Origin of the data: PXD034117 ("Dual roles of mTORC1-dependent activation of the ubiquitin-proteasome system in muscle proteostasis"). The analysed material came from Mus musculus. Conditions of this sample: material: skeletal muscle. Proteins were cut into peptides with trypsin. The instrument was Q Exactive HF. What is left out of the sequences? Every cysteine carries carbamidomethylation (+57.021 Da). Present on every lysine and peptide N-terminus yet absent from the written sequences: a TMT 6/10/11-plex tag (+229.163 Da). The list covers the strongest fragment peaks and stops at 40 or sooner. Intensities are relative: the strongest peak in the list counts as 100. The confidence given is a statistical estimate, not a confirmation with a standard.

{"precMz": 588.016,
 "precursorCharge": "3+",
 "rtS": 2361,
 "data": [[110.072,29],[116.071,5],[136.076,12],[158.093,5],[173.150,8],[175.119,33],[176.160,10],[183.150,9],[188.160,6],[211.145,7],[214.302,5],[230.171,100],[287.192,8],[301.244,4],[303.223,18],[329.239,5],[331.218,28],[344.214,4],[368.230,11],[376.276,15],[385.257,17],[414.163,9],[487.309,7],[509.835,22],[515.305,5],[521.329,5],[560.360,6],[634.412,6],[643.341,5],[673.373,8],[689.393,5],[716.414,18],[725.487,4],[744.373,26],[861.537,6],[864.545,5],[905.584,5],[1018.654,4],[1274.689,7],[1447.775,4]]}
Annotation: 230.171 = intact tag | 175.119 = y1 | 331.218 = b1 | 744.373 = b5 | 509.835 = y6^2+ | 303.223 = a1 | 716.414 = y10^2+ | 385.257 = y3 | 136.076 = Y immonium | 368.230 = y3-17 | 183.150 = internal PL-28 | 414.163 = internal PSND | 487.309 = a3 | 211.145 = internal PL | 634.412 = internal LYK | 521.329 = internal YK | 905.584 = y5 | 689.393 = b8^2+ | 158.093 = y1-17 | 515.305 = b3 | 1018.654 = y6 | 725.487 = y4-17
Proposed sequence: TPSNDLYKPLR
Est. probability: 0.99
Close rivals: n/a
PTMs: only the fixed ones; Share of listed intensity explained: 72%; Cleavages seen: 6 of 10; From protein: Programmed cell death 6-interacting protein (Pdcd6ip, Q9WU78); Species: Mus musculus; Stretches of unproven order: P2-S3, N4-D5, Y7-K8, P9-L10